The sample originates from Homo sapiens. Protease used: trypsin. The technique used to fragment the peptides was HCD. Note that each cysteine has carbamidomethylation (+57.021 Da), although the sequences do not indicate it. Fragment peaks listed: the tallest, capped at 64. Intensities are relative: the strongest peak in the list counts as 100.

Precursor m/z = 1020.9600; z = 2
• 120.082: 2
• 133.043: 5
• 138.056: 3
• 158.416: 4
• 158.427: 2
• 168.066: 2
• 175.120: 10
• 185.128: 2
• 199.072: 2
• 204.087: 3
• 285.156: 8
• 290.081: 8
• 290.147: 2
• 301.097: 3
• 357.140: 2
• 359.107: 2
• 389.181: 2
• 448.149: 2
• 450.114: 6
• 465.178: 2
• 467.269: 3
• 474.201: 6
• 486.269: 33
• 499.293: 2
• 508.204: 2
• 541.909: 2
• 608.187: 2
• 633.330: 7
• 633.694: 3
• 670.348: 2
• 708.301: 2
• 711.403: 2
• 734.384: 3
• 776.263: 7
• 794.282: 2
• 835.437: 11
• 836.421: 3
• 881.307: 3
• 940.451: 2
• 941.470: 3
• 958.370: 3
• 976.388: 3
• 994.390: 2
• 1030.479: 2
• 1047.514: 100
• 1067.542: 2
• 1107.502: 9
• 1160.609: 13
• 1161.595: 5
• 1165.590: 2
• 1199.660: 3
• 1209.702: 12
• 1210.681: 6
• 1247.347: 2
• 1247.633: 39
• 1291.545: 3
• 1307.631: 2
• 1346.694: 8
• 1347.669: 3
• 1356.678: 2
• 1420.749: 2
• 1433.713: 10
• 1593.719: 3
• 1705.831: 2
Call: GTCQ(deam)CSVSLPDTTFPVDR
Probability correct: 0.99
Elemental formula: C84H133N23O32S2
Monoisotopic mass: 2039.8928 Da
Share of listed intensity explained: 70%
Bond coverage: 12 of 17
Protein match: Olfactomedin-4 (OLFM4, Q6UX06)
Species: Homo sapiens
Stretches of unproven order: G1-Q4, P10-D11, P15-V16
Explained peaks:
ion	m/z
imm. F	120.082
imm. C(cam)	133.043
y1+	175.120
int(CQ(deam))	290.081
y2+	290.147
b3-H2O+	301.097
b4+	448.149
int(CQ(deam)C)	450.114
y4+	486.269
b5+	608.187
y5+	633.330
y6+	734.384
b7-H2O+	776.263
b7+	794.282
y7+	835.437
b8+	881.307
b9-H2O+	976.388
b9+	994.390
y9-NH3+	1030.479
y9+	1047.514
y10+	1160.609
y11+	1247.633
y12+	1346.694
y13+	1433.713